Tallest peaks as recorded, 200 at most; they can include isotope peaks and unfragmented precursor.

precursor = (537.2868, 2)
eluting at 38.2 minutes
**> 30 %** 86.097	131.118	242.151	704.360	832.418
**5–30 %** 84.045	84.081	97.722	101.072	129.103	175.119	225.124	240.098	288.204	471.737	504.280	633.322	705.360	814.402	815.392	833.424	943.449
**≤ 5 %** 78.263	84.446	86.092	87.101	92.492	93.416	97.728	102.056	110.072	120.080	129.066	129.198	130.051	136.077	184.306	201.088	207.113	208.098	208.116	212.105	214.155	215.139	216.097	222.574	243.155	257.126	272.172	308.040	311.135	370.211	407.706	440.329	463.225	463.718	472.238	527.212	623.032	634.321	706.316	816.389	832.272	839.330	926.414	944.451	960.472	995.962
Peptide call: IQQAESELR (0.99)
Modified residues: none | Calculated monoisotopic mass: 1072.5513 Da | Precursor error: +7.2 ppm | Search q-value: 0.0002 | Species: Nematostella vectensis
Identified fragments: Imm-E-H2O 84.045 | Imm-L/I 86.097 | Imm-L/I 13C 87.101 | Imm-Q 101.072 | Imm-E 102.056 | y1 175.119 | internal-AE 201.088 | a2 214.155 | b2-NH3 225.124 | b2 242.151 | b2 13C 243.155 | internal-QQ 257.126 | y2 288.204 | b3 370.211 | y7-H2O++ 407.706 | y8-H2O++ 471.737 | y8-H2O++ 13C 472.238 | y4 504.280 | y5 633.322 | y5 13C 634.321 | y6 704.360 | y6 13C 705.360 | y7-H2O 814.402 | y7-NH3 815.392 | y7-NH3 13C 816.389 | y7 832.418 | y7 13C 833.424 | y8-NH3 943.449 | y8-NH3 13C 944.451 | y8 960.472

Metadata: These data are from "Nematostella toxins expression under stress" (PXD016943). The sample under study is from Nematostella vectensis. Sample conditions: material: whole polyps (3 females pooled); strain: North Carolina population; treatment: control (20 °C, normal conditions). Protease for the digest: trypsin. Measured on Q Exactive (HCD).